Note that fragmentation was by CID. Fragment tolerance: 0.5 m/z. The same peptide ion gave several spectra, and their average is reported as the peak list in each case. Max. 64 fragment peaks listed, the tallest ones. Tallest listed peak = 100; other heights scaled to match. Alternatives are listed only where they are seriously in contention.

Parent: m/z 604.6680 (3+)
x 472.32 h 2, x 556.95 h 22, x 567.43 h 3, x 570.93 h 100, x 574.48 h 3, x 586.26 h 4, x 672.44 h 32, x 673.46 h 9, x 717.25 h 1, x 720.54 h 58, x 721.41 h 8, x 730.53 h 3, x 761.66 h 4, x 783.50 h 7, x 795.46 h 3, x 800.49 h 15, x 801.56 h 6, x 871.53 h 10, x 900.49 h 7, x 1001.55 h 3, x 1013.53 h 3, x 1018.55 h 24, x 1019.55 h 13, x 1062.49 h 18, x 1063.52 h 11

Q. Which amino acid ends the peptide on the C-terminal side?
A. Arginine (R).

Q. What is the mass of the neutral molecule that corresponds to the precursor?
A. Subtract 1.00728 from the m/z and multiply the result by 3: 1810.982 Da.

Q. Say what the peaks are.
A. y6 672.44, y7 +Q 800.49, y8 +A 871.53, y9 +F 1018.55, y10 2+ +D 567.43, b7 2+ 570.93, b10 2+ +AID 720.54, y7-NH3 783.50, y9-NH3 1001.55, y6 isotope 673.46, y7 isotope 801.56, y9 isotope 1019.55

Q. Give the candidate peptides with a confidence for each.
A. [iTRAQ4plex]-DFK[iTRAQ4plex]DFAQAIDVVR
Certainty: confident, 99%

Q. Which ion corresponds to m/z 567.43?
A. That's y10 2+ at m/z 567.43, in other words the last 10 residues (DFAQAIDVVR), charge 2+.

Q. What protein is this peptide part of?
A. Presequence protease 1, chloroplastic/mitochondrial (PREP1, Q9LJL3), residues 1037 to 1049.